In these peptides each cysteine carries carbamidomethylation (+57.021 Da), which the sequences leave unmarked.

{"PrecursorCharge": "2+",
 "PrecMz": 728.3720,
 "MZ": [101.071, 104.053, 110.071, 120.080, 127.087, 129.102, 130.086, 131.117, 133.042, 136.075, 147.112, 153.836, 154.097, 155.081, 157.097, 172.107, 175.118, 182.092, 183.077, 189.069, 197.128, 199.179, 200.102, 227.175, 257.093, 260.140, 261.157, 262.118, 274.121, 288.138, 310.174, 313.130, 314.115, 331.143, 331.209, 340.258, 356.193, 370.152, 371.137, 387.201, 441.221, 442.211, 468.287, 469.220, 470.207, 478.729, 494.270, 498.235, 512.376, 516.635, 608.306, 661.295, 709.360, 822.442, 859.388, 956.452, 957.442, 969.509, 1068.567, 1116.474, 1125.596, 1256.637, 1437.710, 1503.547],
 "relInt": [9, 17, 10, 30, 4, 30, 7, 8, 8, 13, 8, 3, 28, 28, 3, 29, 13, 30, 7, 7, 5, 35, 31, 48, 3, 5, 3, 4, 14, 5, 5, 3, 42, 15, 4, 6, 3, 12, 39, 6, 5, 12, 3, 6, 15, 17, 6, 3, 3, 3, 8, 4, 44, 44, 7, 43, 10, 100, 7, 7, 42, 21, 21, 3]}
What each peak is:
101.071  a1
104.053  imm(M)
120.080  imm(F)
129.102  internal GV-CO
136.075  imm(Y)
157.097  internal GV
172.107  a2
175.118  y1
182.092  b2-H2O
183.077  b2-NH3
189.069  internal MG
200.102  b2
261.157  internal FL
288.138  internal MGV
313.130  b3-H2O
314.115  b3-NH3
331.143  b3
331.209  y3
370.152  b4-H2O
371.137  b4-NH3
469.220  b5-H2O
470.207  b5-NH3
494.270  y4
608.306  y5
709.360  y6
822.442  y7
969.509  y8
1068.567  y9
1125.596  y10
1256.637  y11
Putative IDs: {"QAMGVFLTNYGVR": "99%"}
PTMs: none
Molecular formula: C65H102N18O18S
Precursor mass error: -3.1 ppm
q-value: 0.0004
Protein match: DNA-directed RNA polymerase subunit beta (I6ZVJ0)
Measured neutral mass: 1454.729 Da
Residues whose order the peaks leave open: Q1-A2, G11-V12

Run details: The sample under study is from Saccharomycopsis capsularis. Recorded for this sample: strain: NRRL Y-17639; genotype: tRNA-Leu(CAG) deletion; material: cells; treatment: sporulation condition; medium: YM agar; time: 24 days at 25 °C. Proteolytic enzyme: trypsin. Tandem mass spectra were obtained on Q Exactive. Peaks come from MaxQuant's processed lists, in which most multiply charged fragments are given as 1+.